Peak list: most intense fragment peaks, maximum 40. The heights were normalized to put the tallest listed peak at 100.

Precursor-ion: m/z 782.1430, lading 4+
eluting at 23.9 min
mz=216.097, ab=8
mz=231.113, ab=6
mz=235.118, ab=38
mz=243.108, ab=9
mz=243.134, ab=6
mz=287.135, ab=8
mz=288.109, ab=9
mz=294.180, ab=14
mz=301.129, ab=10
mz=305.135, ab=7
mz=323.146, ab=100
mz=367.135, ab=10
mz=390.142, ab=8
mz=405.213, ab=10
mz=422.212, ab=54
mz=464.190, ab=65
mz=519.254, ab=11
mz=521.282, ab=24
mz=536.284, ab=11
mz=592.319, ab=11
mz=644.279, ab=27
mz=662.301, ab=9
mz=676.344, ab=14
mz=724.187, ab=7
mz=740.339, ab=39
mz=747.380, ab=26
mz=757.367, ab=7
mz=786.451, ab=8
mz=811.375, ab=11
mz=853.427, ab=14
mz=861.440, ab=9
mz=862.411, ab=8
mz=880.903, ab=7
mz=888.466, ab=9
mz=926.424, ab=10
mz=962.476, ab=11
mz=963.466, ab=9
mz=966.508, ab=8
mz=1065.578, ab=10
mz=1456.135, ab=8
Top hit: GHQVVASSSLVPHNDPTLLFTNAGM[+15.9949]NQFK (fairly confident, 90%)
Elemental formula: C137H213N39O43S
Calculated mass: 3124.5400 Da
Precursor error: +0.9 ppm
Share of listed intensity explained: 76%
Precursor neutral mass: 3124.543 Da
Order taken from the database: G1-Q3, P12-N22, G24-M25, N26-Q27, F28-K29
Interpreted peaks: int. TN (216.10), int. PH (235.12), int. NQ (243.11), int. TNA (287.14), y2 (294.18), b3-18 (305.14), b3 (323.15), int. HND (367.14), int. M[+15.9949]NQ (390.14), y3-17 (405.21), b4 (422.21), int. PHND (464.19), y4-17 (519.25), b5 (521.28), y4 (536.28), b6 (592.32), y6-64 (676.34), y6 (740.34), y7-64 (747.38), y7 (811.38), b9 (853.43), b10 (966.51), b11 (1065.58)

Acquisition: Cleavage enzyme: trypsin. Which fragmentation method? HCD.